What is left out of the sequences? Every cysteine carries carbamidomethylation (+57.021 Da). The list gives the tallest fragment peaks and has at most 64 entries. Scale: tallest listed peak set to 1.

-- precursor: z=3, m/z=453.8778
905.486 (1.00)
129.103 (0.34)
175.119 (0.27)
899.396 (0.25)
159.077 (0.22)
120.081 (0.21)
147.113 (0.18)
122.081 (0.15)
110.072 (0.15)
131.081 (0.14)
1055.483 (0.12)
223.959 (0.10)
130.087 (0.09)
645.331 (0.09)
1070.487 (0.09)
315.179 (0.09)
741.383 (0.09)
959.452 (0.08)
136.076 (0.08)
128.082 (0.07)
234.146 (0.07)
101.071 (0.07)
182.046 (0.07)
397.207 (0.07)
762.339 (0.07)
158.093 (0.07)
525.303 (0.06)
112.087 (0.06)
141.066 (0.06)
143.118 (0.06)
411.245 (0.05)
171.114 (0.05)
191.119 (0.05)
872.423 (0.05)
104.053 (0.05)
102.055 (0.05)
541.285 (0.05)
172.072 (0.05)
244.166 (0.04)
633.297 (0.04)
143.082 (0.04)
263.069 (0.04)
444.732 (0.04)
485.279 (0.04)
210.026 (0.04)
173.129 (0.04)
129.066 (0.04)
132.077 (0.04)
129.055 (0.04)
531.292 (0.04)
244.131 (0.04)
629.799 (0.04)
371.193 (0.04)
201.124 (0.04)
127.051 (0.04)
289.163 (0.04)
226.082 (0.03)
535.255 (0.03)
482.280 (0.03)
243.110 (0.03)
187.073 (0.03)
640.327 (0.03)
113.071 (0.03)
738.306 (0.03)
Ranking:
#1 TGNQSMTDKYSK, probability 0.99
Mods: none; Error: -1.5 ppm; Matched intensity: 32%; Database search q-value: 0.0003; From protein: Epsin-1 (ENT1, Q12518); Protein positions: 346-357; Taxon: Saccharomyces cerevisiae; Measured neutral mass: 1358.612 Da; Order not shown by the fragments: N3-Q4
Peak identities:
905.486 (1.00) none
129.103 (0.34) y1-H2O
175.119 (0.27) none
899.396 (0.25) none
159.077 (0.22) b2
120.081 (0.21) none
147.113 (0.18) y1
122.081 (0.15) none
110.072 (0.15) none
131.081 (0.14) a2
1055.483 (0.12) none
223.959 (0.10) none
130.087 (0.09) y1-NH3
645.331 (0.09) none
1070.487 (0.09) y9-NH3
315.179 (0.09) none
741.383 (0.09) y6
959.452 (0.08) y8
136.076 (0.08) imm. Y
128.082 (0.07) none
234.146 (0.07) y2
101.071 (0.07) imm. Q
182.046 (0.07) none
397.207 (0.07) y3
762.339 (0.07) none
158.093 (0.07) none
525.303 (0.06) y4
112.087 (0.06) none
141.066 (0.06) b2-H2O
143.118 (0.06) none
411.245 (0.05) none
171.114 (0.05) none
191.119 (0.05) none
872.423 (0.05) y7
104.053 (0.05) imm. M
102.055 (0.05) none
541.285 (0.05) none
172.072 (0.05) none
244.166 (0.04) none
633.297 (0.04) none
143.082 (0.04) none
263.069 (0.04) none
444.732 (0.04) none
485.279 (0.04) none
210.026 (0.04) none
173.129 (0.04) none
129.066 (0.04) none
132.077 (0.04) none
129.055 (0.04) none
531.292 (0.04) none
244.131 (0.04) none
629.799 (0.04) y11++
371.193 (0.04) y6++
201.124 (0.04) none
127.051 (0.04) none
289.163 (0.04) none
226.082 (0.03) none
535.255 (0.03) y9-H2O++
482.280 (0.03) none
243.110 (0.03) none
187.073 (0.03) none
640.327 (0.03) y5
113.071 (0.03) none
738.306 (0.03) none

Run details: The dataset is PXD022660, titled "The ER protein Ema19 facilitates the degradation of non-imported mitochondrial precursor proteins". The study covers Chlamydomonas reinhardtii and Saccharomyces cerevisiae. Sample details: material: cell lysate; medium: full medium with 2% glucose; extract: GFP-Trap co-immunoprecipitation, on-bead tryptic digest. Digestion of the proteins employed trypsin. Tandem mass spectra were obtained on Q Exactive HF. Fragment m/z values are singly charged equivalents where a charge could be assigned, and as recorded otherwise.